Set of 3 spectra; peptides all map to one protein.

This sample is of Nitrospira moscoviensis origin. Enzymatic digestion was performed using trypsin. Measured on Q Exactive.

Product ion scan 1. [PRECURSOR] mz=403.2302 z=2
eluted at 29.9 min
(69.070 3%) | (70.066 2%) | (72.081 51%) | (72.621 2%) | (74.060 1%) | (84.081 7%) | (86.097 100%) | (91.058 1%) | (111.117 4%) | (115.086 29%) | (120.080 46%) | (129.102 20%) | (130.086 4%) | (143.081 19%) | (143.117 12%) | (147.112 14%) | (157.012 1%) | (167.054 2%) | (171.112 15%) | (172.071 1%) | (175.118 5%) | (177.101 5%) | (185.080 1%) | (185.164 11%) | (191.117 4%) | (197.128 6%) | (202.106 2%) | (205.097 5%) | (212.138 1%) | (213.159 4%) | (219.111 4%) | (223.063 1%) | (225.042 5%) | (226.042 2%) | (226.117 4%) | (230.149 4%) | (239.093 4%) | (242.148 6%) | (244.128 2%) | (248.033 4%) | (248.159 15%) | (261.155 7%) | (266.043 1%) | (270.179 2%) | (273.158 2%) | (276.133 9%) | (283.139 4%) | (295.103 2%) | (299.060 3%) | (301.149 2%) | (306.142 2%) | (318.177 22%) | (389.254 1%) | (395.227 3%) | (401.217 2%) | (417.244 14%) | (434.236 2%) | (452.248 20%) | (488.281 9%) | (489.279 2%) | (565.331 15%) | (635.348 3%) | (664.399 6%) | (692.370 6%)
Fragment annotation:
- 72.081: immonium V
- 84.081: immonium K-NH3
- 86.097: immonium L/I
- 120.080: immonium F
- 129.102: y1-H2O
- 130.086: y1-NH3
- 143.117: a2
- 147.112: y1
- 171.112: b2
- 172.071: internal GN
- 177.101: internal GF-CO
- 191.117: internal FA-CO
- 205.097: internal GF
- 219.111: internal FA
- 244.128: y2-NH3
- 261.155: y2
- 276.133: internal GFA
- 301.149: y3-NH3
- 318.177: b3
- 417.244: y4
- 488.281: b5
- 635.348: y6
- 692.370: y7
Best match: LGFAVGNK (99%)
Further peaks fit a co-eluting peptide: AAVIGFTK (2+), giving b2 143.081, b3 242.148, y2 248.159, y3 395.227, y4 452.248, y5 565.331, y6 664.399

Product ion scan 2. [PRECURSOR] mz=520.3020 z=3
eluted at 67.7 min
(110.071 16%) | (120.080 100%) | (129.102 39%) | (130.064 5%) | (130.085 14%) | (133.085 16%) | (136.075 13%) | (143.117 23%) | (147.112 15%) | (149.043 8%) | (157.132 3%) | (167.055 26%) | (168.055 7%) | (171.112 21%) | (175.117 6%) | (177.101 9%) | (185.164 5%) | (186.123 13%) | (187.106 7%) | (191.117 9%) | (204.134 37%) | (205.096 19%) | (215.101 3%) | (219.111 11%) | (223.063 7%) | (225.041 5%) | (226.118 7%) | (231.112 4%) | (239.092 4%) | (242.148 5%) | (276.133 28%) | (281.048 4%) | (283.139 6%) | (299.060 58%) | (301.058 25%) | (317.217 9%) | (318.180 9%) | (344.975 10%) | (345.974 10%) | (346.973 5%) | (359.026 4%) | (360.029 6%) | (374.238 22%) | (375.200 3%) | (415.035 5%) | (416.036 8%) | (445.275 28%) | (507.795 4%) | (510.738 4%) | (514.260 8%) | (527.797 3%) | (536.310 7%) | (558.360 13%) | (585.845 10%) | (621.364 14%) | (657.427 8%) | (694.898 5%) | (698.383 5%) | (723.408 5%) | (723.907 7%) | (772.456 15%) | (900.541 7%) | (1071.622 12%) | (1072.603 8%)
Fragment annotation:
- 120.080: immonium F
- 129.102: y1-H2O
- 130.085: y1-NH3
- 143.117: a2
- 147.112: y1
- 171.112: b2
- 177.101: internal GF-CO
- 186.123: y2-H2O
- 187.106: y2-NH3
- 191.117: internal FA-CO
- 204.134: y2
- 205.096: internal GF
- 215.101: internal DV
- 219.111: internal FA
- 242.148: internal LAG
- 276.133: internal GFA
- 317.217: y3
- 318.180: b3
- 374.238: y4
- 375.200: internal GFAV
- 445.275: y5
- 507.795: y10²⁺
- 527.797: y11-NH3²⁺
- 536.310: y11²⁺
- 558.360: y6
- 585.845: y12²⁺
- 621.364: y13²⁺
- 657.427: y7
- 694.898: y14²⁺
- 698.383: b15-NH3²⁺
- 723.408: y15²⁺
- 723.907: y15²⁺ M+1
- 772.456: y8
- 900.541: y9
- 1071.622: y11
Best match: LGFAVGNKDVLAGLGK (99%)

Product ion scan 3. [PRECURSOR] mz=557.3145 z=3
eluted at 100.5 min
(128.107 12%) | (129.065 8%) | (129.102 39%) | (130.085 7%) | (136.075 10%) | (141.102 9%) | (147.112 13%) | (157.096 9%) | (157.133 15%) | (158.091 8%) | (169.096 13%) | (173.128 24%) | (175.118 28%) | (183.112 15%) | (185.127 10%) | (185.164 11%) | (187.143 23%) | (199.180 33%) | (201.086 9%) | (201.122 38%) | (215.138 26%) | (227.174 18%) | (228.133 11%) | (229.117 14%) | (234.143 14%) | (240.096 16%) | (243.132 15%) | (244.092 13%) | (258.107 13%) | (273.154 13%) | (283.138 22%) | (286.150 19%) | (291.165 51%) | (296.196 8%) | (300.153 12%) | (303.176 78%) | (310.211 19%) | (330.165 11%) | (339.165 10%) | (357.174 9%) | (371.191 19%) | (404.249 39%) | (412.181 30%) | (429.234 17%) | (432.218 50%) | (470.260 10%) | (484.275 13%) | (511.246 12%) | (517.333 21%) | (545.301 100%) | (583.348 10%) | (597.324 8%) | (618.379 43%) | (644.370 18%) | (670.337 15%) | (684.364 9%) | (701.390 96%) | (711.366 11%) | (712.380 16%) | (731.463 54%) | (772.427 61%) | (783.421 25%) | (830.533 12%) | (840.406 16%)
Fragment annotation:
- 129.102: y1-H2O
- 130.085: y1-NH3
- 147.112: y1
- 173.128: a2
- 183.112: b2-H2O
- 201.122: b2
- 234.143: y2
- 273.154: y3-H2O
- 283.138: internal PAN
- 291.165: y3
- 296.196: b3-H2O
- 330.165: internal TLD
- 404.249: y4
- 412.181: internal PANE
- 429.234: b4
- 511.246: internal PANEV
- 517.333: y5
- 597.324: b6
- 618.379: y6
- 711.366: b7
- 731.463: y7
- 830.533: y8
- 840.406: b8
Best match: VTLDPANEVLTLIGSK (99%)

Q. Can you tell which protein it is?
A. Aminotransferase (dapL, A0A0K2G7A0).

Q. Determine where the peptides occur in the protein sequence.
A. VTLDPANEVLTLIGSK (92-107), LGFAVGNK (252-259), LGFAVGNKDVLAGLGK (252-267).

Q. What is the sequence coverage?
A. The sequence coverage is 32 of 391 residues, equal to 8%.